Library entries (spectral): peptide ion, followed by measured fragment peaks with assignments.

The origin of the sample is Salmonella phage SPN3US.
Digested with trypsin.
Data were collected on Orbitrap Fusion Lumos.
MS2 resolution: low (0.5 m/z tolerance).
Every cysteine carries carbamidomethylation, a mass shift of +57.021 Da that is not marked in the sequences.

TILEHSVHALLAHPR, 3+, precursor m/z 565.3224
[
110.1 | 20 "H immonium"
120.1 | 9
129.2 | 10
143.2 | 10
146.1 | 13
147.1 | 9
157.1 | 41 "y1-H2O"
175.2 | 16 "y1"
183.2 | 11
185.1 | 30
187.2 | 100 "a2"
200.1 | 9
201.1 | 45
215.1 | 28 "b2"
229.1 | 11
242.1 | 42
249.1 | 16
272.2 | 15 "y2"
273.1 | 11
309.2 | 17
327.2 | 24
337.1 | 10
341.3 | 13 "b6 2+"
344.2 | 18
348.2 | 9
355.2 | 16
380.2 | 11
389.3 | 12 "y7 2+"
402.1 | 12
409.2 | 14 "y3"
415.1 | 14
426.3 | 10
457.6 | 13
459.3 | 23 "b8 2+"
480.3 | 24 "y4"
494.0 | 11
494.9 | 11 "b9 2+"
503.3 | 16
537.3 | 9
548.2 | 10
551.0 | 14 "y10 2+"
556.3 | 10
593.3 | 25 "y5"
602.3 | 28
605.4 | 21
619.4 | 24 "y11 2+"
623.3 | 14
627.3 | 14
630.4 | 14
675.0 | 11
676.3 | 73
683.8 | 13 "y12 2+"
706.4 | 22 "y6"
715.4 | 21
722.4 | 13
740.6 | 75 "y13 2+"
775.4 | 68
777.5 | 21 "y7"
786.4 | 15
793.4 | 18
888.4 | 14
901.4 | 31
914.5 | 22 "y8"
945.5 | 47
]
ID confidence: very strong, 99%